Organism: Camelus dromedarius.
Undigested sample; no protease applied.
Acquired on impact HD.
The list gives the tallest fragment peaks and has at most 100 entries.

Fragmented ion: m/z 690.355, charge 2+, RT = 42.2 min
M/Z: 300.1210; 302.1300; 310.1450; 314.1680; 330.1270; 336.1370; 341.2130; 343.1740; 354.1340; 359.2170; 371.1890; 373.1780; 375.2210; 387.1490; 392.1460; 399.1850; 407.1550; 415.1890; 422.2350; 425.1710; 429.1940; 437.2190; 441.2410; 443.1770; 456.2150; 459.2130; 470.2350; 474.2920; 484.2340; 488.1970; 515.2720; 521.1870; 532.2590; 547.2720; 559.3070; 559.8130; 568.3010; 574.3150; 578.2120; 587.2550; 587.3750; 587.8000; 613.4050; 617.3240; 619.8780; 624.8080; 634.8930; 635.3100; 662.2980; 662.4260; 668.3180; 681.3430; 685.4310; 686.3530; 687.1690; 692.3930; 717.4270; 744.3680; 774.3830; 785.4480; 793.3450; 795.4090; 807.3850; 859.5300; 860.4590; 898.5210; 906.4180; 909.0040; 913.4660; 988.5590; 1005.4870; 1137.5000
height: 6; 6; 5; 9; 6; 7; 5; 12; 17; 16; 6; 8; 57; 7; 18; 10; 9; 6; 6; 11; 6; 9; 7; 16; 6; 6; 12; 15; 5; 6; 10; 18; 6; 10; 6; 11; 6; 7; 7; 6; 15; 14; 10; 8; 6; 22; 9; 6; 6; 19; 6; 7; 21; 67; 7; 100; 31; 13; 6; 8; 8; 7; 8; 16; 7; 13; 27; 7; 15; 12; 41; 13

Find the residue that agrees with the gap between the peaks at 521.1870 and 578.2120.
Measured gap 57.0250 versus residue mass 57.0215: a match to glycine (G).

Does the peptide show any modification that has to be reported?
Nope.

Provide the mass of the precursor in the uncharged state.
Using (m/z − 1.00728) × 2, the mass is 1378.695 Da.

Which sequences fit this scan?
{"FDEEGSKIVKDL": "99%"}

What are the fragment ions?
m/z 375.2210: y3
m/z 474.2920: y4
m/z 587.3750: y5
m/z 859.5300: y8
m/z 988.5590: y9
m/z 559.3070: y10^2
m/z 392.1460: b3
m/z 521.1870: b4
m/z 578.2120: b5
m/z 906.4180: b8
m/z 1005.4870: b9
m/z 624.8080: b11^2
m/z 681.3430: precursor-18^2

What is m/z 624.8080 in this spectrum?
The ion b11^2 accounts for m/z 624.8080: the first 11 residues (FDEEGSKIVKD), charge 2+.